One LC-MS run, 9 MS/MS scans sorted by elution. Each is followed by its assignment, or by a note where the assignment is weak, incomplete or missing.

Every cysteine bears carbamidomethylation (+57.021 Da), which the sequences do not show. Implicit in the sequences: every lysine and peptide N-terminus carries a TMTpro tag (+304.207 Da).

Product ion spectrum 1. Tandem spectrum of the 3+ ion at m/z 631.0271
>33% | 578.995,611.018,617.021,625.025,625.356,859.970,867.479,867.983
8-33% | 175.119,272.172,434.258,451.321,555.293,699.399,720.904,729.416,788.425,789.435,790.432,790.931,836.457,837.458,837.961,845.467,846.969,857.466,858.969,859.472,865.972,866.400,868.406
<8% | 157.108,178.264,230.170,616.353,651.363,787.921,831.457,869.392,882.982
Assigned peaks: no ion series assigned
Likeliest peptide: unidentified

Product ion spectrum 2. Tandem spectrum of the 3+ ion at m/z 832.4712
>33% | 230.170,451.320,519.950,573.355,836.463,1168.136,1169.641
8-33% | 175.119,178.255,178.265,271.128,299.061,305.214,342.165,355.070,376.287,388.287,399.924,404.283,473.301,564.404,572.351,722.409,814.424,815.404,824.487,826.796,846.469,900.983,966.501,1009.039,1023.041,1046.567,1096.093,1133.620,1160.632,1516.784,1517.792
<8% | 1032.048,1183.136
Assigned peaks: 451.320 [y1 +K] | 564.404 [y2 +I] | 824.487 [y4 +EM] | 1046.567 [y12^2+] | 404.283 [b1 +V] | 722.409 [b7^2+] | 836.463 [b9^2+ +ID] | 900.983 [b10^2+ +E] | 966.501 [b11^2+ +M] | 1023.041 [b12^2+ +I] | 376.287 [a1] | 826.796 [prec-17^3+] | 305.214 [intact tag]
Likeliest peptide: VNVKNEEIDEMIK with a sodium ion in place of a proton (+21.982 Da); the site is not settled
Confidence: good
Other candidates: none found
Protein: Myosin regulatory light chain 2, ventricular/cardiac muscle isoform (Myl2, P51667)

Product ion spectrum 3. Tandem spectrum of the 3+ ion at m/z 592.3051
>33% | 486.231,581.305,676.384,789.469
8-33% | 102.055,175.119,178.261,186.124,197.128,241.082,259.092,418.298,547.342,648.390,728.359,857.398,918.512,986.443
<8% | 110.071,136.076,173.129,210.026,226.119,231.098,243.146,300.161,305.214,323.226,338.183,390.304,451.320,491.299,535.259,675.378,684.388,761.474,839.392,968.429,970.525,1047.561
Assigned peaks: 175.119 [y1 +R] | 486.231 [y4 +E[Dehydrated]AE] | 300.161 [y5^2+ +I] | 728.359 [y6 +E] | 857.398 [y7 +E] | 986.443 [y8 +E] | 418.298 [b1 +I] | 547.342 [b2 +E] | 676.384 [b3 +E] | 789.469 [b4 +L] | 918.512 [b5 +E] | 1047.561 [b6 +E] | 581.305 [y5-18] | 839.392 [y7-18] | 968.429 [y8-18] | 390.304 [a1] | 648.390 [a3] | 761.474 [a4] | 231.098 [EE-28 internal] | 241.082 [EE-18 internal] | 259.092 [EE internal] | 102.055 [immonium E] | 305.214 [intact tag]
Likeliest peptide: IEELEEEIE[Dehydrated]AER
Confidence: speculative
Other candidates: IEELEEELE[Dehydrated]AER (speculative); IEELEEEIEAE[Dehydrated]R (speculative)

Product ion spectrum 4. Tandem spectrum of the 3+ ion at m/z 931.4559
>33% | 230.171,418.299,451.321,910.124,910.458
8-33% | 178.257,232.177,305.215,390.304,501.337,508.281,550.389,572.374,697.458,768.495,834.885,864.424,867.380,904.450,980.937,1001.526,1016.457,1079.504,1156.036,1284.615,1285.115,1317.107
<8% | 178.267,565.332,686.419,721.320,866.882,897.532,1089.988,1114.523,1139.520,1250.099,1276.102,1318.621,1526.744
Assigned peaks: 451.321 [y1 +K] | 550.389 [y2 +V] | 697.458 [y3 +F] | 768.495 [y4 +A] | 864.424 [y12^2+] | 1114.523 [y17^2+] | 418.299 [b1 +L] | 565.332 [b2 +M[Oxidation]] | 501.337 [b2-64] | 572.374 [b3-64] | 1001.526 [b7-64] | 390.304 [a1] | 910.124 [prec-64^3+] | 305.215 [intact tag] | 910.458 [prec-64^3+ 13C]
Likeliest peptide: LM[Oxidation]AGQEDSNGCINYEAFVK and a sodium ion in place of a proton (+21.982 Da), position not fixed by the fragments
Confidence: tentative
Other candidates: none found

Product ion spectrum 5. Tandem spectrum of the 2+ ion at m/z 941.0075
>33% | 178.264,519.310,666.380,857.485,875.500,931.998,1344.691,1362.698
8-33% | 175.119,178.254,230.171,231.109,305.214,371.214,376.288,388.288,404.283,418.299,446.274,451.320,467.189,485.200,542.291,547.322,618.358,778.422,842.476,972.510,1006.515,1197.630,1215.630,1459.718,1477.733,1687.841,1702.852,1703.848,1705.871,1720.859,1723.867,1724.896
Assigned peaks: no ion series assigned
Likeliest peptide: none found

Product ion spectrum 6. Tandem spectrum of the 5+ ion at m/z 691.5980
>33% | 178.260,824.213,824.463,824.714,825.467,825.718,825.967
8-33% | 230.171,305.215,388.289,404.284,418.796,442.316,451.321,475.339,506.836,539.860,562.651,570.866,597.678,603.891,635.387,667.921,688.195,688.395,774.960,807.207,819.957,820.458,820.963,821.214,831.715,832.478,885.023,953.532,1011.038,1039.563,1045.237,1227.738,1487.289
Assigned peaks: 451.321 [y1 +K] | 442.316 [y2^2+ +K] | 506.836 [y3^2+ +E] | 570.866 [y4^2+ +Q] | 635.387 [y5^2+ +E] | 597.678 [y10^3+] | 953.532 [y11^2+ +D] | 1011.038 [y12^2+ +D] | 404.284 [b1 +V] | 418.796 [b2^2+ +K] | 475.339 [b3^2+ +L] | 539.860 [b4^2+ +E] | 603.891 [b5^2+ +Q] | 667.921 [b6^2+ +Q] | 774.960 [b8^2+ +VD] | 832.478 [b9^2+ +D] | 688.195 [prec-17^5+] | 305.215 [intact tag] | 688.395 [prec-17^5+ 13C]
Likeliest peptide: VKLEQQVDDLEGSLEQEKK with a sodium ion in place of a proton (+21.982 Da); the site is not settled
Confidence: good
Other candidates: none found

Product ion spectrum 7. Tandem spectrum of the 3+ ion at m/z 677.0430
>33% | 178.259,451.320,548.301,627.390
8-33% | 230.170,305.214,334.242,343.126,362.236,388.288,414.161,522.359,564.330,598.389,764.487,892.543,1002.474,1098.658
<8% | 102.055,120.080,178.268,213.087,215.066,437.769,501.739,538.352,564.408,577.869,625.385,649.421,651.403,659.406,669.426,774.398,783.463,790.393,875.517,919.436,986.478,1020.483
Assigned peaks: 451.320 [y1 +K] | 598.389 [y2 +F] | 669.426 [y3 +A] | 783.463 [y4 +N] | 362.236 [b1 +G] | 548.301 [b3 +AD] | 790.393 [b5 +P[Oxidation]E] | 919.436 [b6 +E] | 1020.483 [b7 +T] | 1002.474 [b7-18] | 334.242 [a1] | 102.055 [immonium E] | 120.080 [immonium F] | 305.214 [intact tag]
Likeliest peptide: GADP[Oxidation]EETILNAFK
Confidence: fair
Other candidates: none found

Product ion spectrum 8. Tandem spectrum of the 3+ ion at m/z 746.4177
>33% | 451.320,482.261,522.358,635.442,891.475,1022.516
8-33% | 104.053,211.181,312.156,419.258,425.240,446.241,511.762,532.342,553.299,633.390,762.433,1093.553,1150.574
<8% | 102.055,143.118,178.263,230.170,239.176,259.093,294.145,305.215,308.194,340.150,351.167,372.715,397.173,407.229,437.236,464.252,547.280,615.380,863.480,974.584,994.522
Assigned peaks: 451.320 [y1 +K] | 522.358 [y2 +A] | 635.442 [y3 +I] | 974.584 [y6 +D[Dehydrated]EI] | 419.258 [b1 +N] | 532.342 [b2 +L] | 633.390 [b3 +T] | 762.433 [b4 +E] | 891.475 [b5 +E] | 1022.516 [b6 +M] | 1093.553 [b7 +A] | 1150.574 [b8 +G] | 615.380 [b3-18] | 863.480 [a5] | 994.522 [a6] | 259.093 [EE internal] | 340.150 [LD[Dehydrated]E internal] | 397.173 [GLD[Dehydrated]E internal] | 102.055 [immonium E] | 104.053 [immonium M] | 305.215 [intact tag]
Likeliest peptide: NLTEEMAGLD[Dehydrated]EIIAK
Confidence: tentative
Other candidates: NLTEEMAGLDE[Dehydrated]IIAK (speculative)
Protein: Myosin-6 (Myh6, Q02566)

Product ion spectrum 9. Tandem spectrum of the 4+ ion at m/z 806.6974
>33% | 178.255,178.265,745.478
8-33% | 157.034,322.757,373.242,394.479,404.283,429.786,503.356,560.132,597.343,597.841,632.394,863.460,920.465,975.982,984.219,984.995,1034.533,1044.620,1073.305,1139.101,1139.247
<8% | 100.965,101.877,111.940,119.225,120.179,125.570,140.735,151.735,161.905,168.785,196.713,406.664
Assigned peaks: 597.343 [y7^2+] | 920.465 [y13^2+] | 404.283 [b1 +V] | 503.356 [b2 +V] | 632.394 [b3 +E] | 745.478 [b4 +L] | 1044.620 [b7 +LAD] | 975.982 [y14-17^2+] | 597.841 [y7^2+ 13C]
Likeliest peptide: VVELLADIVQN[Deamidated]SSLEDSQIEKER
Confidence: tentative
Other candidates: VVELLADIVQNSSLEDSQ[Deamidated]IEKER (speculative); VVELLADIVQNSSLEDSQIEKER as its M+1 isotope (speculative)

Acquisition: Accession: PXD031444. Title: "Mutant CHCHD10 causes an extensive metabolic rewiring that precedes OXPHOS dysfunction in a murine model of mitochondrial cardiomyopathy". Sample species: Mus musculus. The sample: material: heart. Protease used: trypsin. The mass spectrometer used was Orbitrap Fusion Lumos, with HCD as the fragmentation method.